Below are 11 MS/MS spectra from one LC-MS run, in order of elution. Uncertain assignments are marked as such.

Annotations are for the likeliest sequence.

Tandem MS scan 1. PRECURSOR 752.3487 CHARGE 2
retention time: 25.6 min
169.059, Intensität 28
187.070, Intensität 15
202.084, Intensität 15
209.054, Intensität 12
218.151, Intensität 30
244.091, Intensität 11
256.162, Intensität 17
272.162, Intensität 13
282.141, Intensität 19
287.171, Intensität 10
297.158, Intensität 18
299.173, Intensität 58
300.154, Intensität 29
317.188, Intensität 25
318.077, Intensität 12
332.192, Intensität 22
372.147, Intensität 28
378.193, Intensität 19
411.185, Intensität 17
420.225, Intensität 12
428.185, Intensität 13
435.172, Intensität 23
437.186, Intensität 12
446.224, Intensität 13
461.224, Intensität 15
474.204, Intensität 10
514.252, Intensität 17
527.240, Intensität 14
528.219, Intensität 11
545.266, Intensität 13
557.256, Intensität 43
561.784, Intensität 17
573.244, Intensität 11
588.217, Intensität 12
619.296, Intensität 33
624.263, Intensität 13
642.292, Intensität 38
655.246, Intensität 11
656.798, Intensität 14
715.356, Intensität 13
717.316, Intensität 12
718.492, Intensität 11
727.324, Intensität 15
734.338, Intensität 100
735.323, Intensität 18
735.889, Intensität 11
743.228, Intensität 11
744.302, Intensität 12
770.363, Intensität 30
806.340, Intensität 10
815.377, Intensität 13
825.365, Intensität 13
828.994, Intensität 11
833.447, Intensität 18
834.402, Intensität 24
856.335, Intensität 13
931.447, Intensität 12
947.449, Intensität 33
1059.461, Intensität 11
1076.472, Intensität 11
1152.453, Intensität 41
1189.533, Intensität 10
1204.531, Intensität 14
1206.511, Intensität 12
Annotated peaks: y(2) 218.151, y(3) 332.192, y(6) 619.296, y(7) 734.338, y(9) 947.449, y(10) 1076.472, y(11) 1204.531, b(2) 187.070, b(3) 300.154, b(5) 557.256, b(7) 770.363, y(5)-NH3 545.266, y(7)-NH3 717.316, y(8)-H2O 815.377, y(10)-NH3 1059.461, b(2)-H2O 169.059, b(3)-H2O 282.141, b(4)-NH3 411.185, a(3) 272.162, GLQ internal 299.173, QEN internal 372.147
Best hit: EGLQENVDGTENAK
Match confidence: 0.99
Formula: C60H98N18O27
Theoretical neutral mass: 1502.6849 Da
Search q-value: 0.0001
Residues the ladder does not order: E1-G2, N6-V7, G9-E11, A13-K14

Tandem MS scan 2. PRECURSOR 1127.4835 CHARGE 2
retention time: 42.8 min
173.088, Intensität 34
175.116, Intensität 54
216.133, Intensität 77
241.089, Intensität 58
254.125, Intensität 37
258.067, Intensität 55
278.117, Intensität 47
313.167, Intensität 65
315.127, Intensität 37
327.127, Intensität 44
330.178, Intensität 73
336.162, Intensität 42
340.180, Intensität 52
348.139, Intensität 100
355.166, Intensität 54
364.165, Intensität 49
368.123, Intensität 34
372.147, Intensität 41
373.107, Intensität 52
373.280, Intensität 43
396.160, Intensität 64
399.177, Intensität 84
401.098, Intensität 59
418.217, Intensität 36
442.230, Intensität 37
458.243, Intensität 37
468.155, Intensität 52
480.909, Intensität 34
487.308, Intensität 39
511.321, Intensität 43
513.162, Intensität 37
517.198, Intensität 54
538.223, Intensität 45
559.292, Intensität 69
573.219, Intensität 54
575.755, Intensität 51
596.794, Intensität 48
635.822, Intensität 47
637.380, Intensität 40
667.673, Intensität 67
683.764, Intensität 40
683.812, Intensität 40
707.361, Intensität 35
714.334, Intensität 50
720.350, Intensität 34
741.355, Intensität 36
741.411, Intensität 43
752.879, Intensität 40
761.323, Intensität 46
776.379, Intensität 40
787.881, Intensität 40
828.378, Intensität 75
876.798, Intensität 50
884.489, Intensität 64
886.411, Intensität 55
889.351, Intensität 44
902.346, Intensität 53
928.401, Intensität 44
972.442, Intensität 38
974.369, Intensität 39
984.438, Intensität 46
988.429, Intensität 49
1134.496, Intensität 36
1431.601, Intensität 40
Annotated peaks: y(1) 175.116, y(7) 828.378, y(9) 972.442, y(13)++ 683.812, b(3) 315.127, b(6) 573.219, a(2) 173.088
Best hit: AENNSGVESSSGYGSPGPTWDR
Match confidence: 0.60

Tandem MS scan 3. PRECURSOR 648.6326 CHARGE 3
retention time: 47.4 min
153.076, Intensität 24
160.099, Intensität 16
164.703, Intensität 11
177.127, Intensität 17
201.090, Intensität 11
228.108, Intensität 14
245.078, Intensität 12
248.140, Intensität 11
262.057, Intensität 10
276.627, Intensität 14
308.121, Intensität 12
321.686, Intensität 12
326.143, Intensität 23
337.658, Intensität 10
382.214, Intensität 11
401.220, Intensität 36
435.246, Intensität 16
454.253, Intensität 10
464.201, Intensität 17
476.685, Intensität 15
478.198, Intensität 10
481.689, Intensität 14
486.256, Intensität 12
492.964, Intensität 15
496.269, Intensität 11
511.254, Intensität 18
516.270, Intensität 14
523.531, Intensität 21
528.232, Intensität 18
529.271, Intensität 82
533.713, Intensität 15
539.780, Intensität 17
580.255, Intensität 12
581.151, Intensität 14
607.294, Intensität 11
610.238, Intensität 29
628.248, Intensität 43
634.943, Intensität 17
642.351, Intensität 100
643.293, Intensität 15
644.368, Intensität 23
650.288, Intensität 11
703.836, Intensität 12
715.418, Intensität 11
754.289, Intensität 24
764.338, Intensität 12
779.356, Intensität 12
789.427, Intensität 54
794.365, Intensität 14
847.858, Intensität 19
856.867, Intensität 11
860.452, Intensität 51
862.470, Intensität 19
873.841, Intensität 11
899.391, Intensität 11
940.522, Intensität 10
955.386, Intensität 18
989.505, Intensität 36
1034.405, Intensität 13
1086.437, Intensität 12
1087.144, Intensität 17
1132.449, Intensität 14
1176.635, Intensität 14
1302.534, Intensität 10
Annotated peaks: y(3) 401.220, y(4) 529.271, y(5) 642.351, y(5)++ 321.686, y(6) 789.427, y(7) 860.452, y(8) 989.505, b(7) 628.248, b(10) 955.386, b(10)++ 478.198, b(13) 1302.534, y(4)-H2O 511.254, y(8)-H2O++ 486.256, y(14)-H2O++ 794.365, b(7)-H2O 610.238, b(11)-H2O++ 533.713
Best hit: GHSGMGTPETEAFLQPER
Match confidence: 0.90
Formula: C82H126N24O29S
Theoretical neutral mass: 1942.8843 Da
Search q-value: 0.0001
Protein's organism: Rattus norvegicus
Residues the ladder does not order: G1-T7, P8-T10, P16-R18

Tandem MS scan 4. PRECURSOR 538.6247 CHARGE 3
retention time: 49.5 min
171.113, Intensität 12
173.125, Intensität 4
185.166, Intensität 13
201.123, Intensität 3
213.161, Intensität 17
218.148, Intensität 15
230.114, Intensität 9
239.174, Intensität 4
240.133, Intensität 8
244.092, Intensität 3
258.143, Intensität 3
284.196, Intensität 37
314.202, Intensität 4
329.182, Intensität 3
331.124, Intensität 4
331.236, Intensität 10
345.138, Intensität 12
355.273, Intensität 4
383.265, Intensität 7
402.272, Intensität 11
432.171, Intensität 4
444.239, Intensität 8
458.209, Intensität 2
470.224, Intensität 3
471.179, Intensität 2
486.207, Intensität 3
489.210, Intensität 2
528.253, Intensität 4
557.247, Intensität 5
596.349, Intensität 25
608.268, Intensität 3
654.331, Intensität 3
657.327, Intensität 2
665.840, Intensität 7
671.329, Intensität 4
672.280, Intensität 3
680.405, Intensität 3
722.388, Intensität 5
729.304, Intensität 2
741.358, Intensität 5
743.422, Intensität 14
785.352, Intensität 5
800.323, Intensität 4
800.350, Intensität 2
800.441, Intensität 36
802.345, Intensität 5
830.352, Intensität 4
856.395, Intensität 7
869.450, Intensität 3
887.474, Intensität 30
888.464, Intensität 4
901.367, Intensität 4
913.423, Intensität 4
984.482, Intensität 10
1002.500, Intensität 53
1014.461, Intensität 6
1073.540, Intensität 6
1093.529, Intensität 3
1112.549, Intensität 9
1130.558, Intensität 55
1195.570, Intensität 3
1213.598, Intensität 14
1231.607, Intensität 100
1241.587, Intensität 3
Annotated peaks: y(2) 218.148, y(3) 331.236, y(4) 402.272, y(6) 596.349, y(7) 743.422, y(8) 800.441, y(9) 887.474, y(9)++ 444.239, y(10) 1002.500, y(11) 1073.540, y(12) 1130.558, y(13) 1231.607, y(14)++ 665.840, y(15)++ 722.388, b(2) 171.113, b(3) 284.196, b(4) 383.265, y(2)-NH3 201.123, y(10)-H2O 984.482, y(12)-H2O 1112.549, y(13)-H2O 1213.598, y(14)-NH3++ 657.327, a(4) 355.273, VL-CO internal 185.166, VL internal 213.161, TGA internal 230.114, VTG-H2O internal 240.133, GAD internal 244.092, VTG internal 258.143, VTGA internal 329.182, GADS internal 331.124, TGAD internal 345.138
Best hit: AVLVTGADSGFGHALAK
Match confidence: 0.99
Formula: C72H116N20O22
Theoretical neutral mass: 1612.8573 Da
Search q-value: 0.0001
Protein's organism: Rattus norvegicus
Residues the ladder does not order: A1-V2, G12-H13, A16-K17

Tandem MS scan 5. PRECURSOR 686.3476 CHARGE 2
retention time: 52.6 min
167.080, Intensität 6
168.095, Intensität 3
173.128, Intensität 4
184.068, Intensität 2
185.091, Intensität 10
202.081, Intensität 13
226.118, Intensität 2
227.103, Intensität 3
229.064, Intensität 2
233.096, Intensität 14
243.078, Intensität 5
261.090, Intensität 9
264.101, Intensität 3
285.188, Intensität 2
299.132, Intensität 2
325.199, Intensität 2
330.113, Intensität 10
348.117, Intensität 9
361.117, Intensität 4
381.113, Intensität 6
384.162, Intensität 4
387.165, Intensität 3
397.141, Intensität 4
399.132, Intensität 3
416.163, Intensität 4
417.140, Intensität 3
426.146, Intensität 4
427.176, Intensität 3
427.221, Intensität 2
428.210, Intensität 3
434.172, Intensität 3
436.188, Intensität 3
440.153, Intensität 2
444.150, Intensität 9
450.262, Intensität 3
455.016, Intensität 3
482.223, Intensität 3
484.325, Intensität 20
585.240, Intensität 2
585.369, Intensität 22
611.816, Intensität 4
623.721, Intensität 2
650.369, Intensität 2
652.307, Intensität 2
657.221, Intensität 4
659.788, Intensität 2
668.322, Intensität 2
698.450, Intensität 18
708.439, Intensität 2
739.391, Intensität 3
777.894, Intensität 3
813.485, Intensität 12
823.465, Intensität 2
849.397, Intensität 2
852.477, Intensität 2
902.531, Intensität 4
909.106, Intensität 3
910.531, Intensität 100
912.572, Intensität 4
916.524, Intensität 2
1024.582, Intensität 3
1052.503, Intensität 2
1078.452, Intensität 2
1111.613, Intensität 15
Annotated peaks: y(4) 484.325, y(5) 585.369, y(6) 698.450, y(7) 813.485, y(8) 910.531, y(9) 1024.582, y(10) 1111.613, b(2) 261.090, b(3) 348.117, b(2)-H2O 243.078, b(3)-H2O 330.113, b(4)-H2O 444.150, b(6)-NH3 657.221, a(2) 233.096, SN internal 202.081, SNP internal 299.132, PDIT internal 427.221
Best hit: EMSNPDITPVLR
Match confidence: 0.99
Formula: C58H98N16O20S
Theoretical neutral mass: 1370.6864 Da
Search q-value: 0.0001
Protein's organism: Rattus norvegicus
Residues the ladder does not order: E1-M2, P9-R12

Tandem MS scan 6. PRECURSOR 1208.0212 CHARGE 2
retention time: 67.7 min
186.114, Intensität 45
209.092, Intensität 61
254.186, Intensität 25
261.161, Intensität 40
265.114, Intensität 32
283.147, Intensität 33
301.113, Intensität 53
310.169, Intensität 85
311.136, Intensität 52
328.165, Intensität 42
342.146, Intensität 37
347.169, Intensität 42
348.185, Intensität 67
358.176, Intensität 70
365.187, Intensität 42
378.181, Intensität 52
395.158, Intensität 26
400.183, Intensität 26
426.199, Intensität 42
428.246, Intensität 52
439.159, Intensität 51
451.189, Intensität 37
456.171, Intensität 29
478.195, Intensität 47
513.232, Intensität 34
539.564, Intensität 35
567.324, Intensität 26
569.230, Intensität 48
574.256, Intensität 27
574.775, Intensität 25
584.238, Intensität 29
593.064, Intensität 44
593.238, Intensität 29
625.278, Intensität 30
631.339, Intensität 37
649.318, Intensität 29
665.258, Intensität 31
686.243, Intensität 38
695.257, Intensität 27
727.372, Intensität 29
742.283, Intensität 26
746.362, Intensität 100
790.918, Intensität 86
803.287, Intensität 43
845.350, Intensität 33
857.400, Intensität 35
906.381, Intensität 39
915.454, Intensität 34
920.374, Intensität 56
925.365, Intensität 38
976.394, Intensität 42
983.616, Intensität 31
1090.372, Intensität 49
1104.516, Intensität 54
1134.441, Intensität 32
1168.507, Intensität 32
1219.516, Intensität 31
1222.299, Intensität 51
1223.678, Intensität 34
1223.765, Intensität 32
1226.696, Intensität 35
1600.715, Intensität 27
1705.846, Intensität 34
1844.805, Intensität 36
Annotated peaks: y(4) 348.185, y(8) 746.362, y(11) 1104.516, b(2) 311.136, y(9)-NH3 857.400
Best hit: FYFNGEYAGFDETQPTAESGGK
Match confidence: 0.60

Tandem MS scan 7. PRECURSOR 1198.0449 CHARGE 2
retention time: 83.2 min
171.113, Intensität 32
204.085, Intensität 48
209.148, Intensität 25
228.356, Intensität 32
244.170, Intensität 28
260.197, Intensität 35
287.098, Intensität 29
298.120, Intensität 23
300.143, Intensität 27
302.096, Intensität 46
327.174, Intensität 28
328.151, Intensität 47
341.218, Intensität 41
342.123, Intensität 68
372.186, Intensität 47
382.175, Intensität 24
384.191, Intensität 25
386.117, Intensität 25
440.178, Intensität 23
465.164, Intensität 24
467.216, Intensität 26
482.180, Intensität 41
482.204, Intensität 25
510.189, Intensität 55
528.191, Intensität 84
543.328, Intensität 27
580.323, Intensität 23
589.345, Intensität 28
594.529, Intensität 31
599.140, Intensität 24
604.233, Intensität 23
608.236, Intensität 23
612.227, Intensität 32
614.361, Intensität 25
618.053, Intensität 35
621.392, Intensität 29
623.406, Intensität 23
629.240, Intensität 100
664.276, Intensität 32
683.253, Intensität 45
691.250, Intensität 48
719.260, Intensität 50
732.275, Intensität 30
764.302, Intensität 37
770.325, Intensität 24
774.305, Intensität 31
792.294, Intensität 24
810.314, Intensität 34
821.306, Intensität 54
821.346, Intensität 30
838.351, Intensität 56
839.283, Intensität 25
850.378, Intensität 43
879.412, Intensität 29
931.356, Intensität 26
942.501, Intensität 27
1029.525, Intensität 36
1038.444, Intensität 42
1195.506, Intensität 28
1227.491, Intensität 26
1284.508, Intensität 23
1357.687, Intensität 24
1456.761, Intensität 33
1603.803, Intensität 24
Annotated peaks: y(2) 260.197, y(5) 621.392, y(12) 1357.687, y(13) 1456.761, y(14) 1603.803, b(3) 328.151, b(6) 629.240, b(7) 792.294, b(9) 1038.444, b(5)-H2O 482.180, b(7)-H2O 774.305, a(2) 171.113, DGEY internal 465.164, PEDGE internal 528.191
Best hit: TPEDGEYFVEYDGGNTFTILK
Match confidence: 0.90
Formula: C109H155N23O38
Theoretical neutral mass: 2394.0903 Da
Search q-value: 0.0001
Residues the ladder does not order: T1-E3, D4-E6, E10-T16, F17-I19, L20-K21

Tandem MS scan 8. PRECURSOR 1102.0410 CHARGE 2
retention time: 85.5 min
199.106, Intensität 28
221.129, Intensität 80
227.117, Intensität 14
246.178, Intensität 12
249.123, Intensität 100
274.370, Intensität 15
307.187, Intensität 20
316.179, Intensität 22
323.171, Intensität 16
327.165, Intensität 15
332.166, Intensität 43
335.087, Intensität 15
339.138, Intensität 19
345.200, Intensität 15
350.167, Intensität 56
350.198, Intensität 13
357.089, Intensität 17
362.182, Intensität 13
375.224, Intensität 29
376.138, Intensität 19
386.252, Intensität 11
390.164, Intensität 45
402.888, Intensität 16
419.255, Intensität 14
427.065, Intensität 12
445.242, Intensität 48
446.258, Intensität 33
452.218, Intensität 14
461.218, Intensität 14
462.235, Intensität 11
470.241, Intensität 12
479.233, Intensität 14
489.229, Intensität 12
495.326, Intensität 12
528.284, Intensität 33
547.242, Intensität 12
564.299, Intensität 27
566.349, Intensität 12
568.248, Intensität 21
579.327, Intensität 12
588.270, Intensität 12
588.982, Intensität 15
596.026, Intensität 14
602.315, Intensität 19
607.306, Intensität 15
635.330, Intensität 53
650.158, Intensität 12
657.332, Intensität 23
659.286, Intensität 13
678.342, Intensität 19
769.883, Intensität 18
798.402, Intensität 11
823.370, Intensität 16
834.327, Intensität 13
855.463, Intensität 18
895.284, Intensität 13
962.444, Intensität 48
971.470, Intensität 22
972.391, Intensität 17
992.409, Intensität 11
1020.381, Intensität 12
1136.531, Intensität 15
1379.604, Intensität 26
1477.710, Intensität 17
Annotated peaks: y(2) 246.178, y(3) 375.224, y(5) 635.330, y(8) 962.444, y(13) 1379.604, b(2) 249.123, b(3) 350.167, b(5) 564.299, b(3)-H2O 332.166, b(4)-H2O 445.242, a(2) 221.129, PYE internal 390.164, PYEV internal 489.229
Best hit: TFTLTFLGSTATPDDPYEVK
Match confidence: 0.90
Formula: C101H151N21O34
Theoretical neutral mass: 2202.0732 Da
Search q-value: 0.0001
Protein's organism: Rattus norvegicus
Residues the ladder does not order: T1-F2, L4-T5, F6-L7, G8-T12, P13-D15, P16-Y17, V19-K20

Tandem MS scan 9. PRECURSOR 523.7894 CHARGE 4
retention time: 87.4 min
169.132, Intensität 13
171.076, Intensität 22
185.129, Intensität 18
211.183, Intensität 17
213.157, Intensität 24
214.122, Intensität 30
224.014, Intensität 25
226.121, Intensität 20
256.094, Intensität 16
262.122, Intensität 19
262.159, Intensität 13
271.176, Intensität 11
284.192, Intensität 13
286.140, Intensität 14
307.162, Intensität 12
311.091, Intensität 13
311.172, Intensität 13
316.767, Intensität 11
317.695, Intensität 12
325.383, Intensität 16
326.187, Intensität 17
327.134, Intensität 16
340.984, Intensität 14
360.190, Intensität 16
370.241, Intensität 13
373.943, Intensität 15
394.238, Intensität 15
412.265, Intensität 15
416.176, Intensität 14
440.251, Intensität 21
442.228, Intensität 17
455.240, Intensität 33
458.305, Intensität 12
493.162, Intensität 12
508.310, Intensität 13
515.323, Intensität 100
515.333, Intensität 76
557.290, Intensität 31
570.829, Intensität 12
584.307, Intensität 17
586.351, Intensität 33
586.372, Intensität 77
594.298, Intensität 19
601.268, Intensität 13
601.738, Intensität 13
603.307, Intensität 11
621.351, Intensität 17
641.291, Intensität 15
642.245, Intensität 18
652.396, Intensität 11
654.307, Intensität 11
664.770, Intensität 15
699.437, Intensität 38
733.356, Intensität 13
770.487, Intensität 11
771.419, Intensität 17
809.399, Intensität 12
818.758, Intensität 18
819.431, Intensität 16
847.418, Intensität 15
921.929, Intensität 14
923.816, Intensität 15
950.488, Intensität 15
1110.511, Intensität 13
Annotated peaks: y(4) 458.305, y(5) 515.333, y(6) 586.372, y(8) 770.487, b(4) 440.251, b(5) 603.307, b(8) 950.488, y(2)-NH3 271.176, y(3)-NH3 370.241, b(2)-H2O 226.121, b(16)-NH3++ 809.399, PVY internal 360.190
Best hit: DKPVYYALEGSVAIAGAVIR
Match confidence: 0.90
Formula: C96H154N24O28
Theoretical neutral mass: 2091.1364 Da
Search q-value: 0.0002
Protein's organism: Rattus norvegicus
Residues the ladder does not order: D1-V4, Y6-L8, E9-V12, A13-I14, A17-R20

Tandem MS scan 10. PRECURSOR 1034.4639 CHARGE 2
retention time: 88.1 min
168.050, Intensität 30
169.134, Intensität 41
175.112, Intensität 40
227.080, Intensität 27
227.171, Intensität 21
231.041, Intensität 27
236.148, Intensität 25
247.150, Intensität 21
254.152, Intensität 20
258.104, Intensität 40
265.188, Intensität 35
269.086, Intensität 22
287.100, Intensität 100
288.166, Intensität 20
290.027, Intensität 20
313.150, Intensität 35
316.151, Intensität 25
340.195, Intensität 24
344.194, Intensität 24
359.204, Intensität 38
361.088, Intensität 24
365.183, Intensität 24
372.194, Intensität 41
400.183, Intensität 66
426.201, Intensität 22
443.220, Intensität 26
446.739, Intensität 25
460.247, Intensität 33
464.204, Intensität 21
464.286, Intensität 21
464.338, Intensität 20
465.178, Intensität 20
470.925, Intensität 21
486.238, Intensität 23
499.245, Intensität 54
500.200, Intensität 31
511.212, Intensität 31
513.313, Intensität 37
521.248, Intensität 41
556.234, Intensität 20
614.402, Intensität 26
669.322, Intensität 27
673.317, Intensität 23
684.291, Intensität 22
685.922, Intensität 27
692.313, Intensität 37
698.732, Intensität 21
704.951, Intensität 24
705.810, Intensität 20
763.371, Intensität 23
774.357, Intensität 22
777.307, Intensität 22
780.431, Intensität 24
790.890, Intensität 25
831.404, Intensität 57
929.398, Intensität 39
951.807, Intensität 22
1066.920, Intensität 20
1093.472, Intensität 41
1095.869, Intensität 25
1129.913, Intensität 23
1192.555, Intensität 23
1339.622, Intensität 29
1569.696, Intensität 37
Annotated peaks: y(4) 460.247, y(9) 831.404, y(11) 1093.472, y(12) 1192.555, y(13) 1339.622, y(15) 1569.696, b(3) 287.100, b(4) 400.183, b(5) 499.245, y(4)-NH3 443.220, y(10)-NH3 929.398, b(3)-H2O 269.086
Best hit: DGNLVDDFVFDGGAGEIGDR
Match confidence: 0.90
Formula: C88H130N24O34
Theoretical neutral mass: 2066.9181 Da
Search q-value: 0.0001
Protein's organism: Rattus norvegicus
Residues the ladder does not order: D1-N3, F10-D11, G12-E16, I17-R20

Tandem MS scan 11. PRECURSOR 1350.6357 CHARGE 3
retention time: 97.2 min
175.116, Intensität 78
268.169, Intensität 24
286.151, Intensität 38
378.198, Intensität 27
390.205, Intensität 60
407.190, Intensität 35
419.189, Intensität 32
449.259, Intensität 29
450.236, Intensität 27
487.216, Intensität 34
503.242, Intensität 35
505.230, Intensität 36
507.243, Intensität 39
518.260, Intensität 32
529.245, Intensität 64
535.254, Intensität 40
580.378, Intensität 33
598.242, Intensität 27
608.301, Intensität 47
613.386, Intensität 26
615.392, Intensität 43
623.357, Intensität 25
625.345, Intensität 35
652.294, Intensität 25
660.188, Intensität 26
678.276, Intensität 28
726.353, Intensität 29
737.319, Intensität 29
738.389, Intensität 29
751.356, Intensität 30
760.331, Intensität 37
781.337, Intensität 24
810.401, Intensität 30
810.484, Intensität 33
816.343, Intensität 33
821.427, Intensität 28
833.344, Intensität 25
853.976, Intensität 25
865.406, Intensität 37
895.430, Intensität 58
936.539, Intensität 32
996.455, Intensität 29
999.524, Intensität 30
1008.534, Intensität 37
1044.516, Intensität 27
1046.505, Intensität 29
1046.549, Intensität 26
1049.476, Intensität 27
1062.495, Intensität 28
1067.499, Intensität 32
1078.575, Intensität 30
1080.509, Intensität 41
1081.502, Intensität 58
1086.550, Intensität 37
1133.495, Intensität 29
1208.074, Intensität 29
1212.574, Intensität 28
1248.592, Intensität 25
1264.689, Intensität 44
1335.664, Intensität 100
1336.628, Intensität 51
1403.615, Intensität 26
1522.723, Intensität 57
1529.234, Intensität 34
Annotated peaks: y(1) 175.116, y(9) 1008.534, b(4) 407.190, b(5) 535.254, b(9) 865.406, b(10) 996.455, b(11) 1133.495, b(21)-H2O++ 1081.502
Best hit: AFTSQASATMHLPATIGDYTDFYSSLQHATNVGIMFR
Match confidence: 0.60

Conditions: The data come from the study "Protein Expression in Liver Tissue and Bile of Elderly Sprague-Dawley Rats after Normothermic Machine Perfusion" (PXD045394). Biological source: Rattus norvegicus. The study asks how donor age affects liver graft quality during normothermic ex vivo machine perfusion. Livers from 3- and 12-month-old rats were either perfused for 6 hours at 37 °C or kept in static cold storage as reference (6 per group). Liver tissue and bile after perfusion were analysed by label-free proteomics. Liver tissue homogenized and lyophilized; bile after 6 h perfusion; FASP digestion and desalting; nanoHPLC (UltiMate 3000) coupled to ESI-QTOF Impact II; ProteinScape label-free quantification, emPAI for bile. Conditions of this sample: strain: Sprague-Dawley; material: liver tissue. Proteolysis: trypsin. Measurements were performed with impact II as the instrument.